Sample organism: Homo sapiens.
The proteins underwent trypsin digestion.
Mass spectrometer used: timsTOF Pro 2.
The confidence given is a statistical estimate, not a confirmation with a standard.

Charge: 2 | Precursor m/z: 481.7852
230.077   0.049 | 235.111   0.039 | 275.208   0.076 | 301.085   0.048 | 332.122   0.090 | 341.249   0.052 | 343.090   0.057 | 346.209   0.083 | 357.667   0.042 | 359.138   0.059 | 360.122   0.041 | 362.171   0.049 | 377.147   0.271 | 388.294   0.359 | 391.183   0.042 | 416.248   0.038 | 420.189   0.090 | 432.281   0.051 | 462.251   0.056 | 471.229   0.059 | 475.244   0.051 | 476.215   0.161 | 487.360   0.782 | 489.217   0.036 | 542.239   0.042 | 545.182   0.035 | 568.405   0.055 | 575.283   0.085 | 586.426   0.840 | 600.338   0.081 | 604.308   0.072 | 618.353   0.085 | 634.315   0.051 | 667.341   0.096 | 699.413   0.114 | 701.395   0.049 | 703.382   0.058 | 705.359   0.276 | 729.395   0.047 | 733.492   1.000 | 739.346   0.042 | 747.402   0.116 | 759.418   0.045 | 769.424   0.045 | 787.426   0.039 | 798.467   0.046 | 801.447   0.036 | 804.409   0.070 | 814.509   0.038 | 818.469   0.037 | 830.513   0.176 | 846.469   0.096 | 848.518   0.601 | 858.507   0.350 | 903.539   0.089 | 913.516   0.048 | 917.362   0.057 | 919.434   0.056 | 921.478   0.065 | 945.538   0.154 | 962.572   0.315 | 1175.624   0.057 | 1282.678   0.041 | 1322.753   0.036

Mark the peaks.
275.208 y2 +KK
388.294 y3 +L
487.360 y4 +V
586.426 y5 +V
733.492 y6 +F
848.518 y7 +D
230.077 b2 +ND
377.147 b3 +F
476.215 b4 +V
575.283 b5 +V
830.513 y7-H2O
416.248 y7-NH3++
359.138 b3-H2O
360.122 b3-NH3
962.572 p
362.171 DFV internal

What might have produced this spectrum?
  NDFVVLKK: 0.99

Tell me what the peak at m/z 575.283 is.
The peak at m/z 575.283 is b5: the first 5 residues (NDFVV), charge 1+.

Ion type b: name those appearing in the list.
b2, b3, b4 and b5.